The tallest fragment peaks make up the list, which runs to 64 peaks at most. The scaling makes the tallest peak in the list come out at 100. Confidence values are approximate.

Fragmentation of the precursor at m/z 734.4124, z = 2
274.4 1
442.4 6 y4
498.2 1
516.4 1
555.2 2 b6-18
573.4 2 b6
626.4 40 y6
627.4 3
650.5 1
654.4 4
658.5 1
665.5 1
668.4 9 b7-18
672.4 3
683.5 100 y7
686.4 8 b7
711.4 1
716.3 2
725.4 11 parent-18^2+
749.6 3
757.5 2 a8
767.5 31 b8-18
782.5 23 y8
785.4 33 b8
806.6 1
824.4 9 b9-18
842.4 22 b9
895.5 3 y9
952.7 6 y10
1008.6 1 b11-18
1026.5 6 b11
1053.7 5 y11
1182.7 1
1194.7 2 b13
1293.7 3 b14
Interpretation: ITAETGLVGPSPAVR
Estimated probability: 99%
Modified residues: none
Theoretical neutral mass: 1466.8093 Da
Cleavages seen: 9 of 14
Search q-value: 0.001
Measured neutral mass: 1466.810 Da
Specificity: one end was not made by the enzyme
Order taken from the database: I1-E4, P10-S11, P12-A13

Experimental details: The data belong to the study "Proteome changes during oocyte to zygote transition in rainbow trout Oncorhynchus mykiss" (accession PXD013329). Sample organism: Oncorhynchus mykiss. Recorded for this sample: material: egg; extract: 1% SDS lysate, in-gel trypsin digest. Digestion protease: trypsin. Precursors were fragmented using CID; instrument: LTQ Orbitrap Elite. The fragment scans are low resolution (about ±0.5 m/z).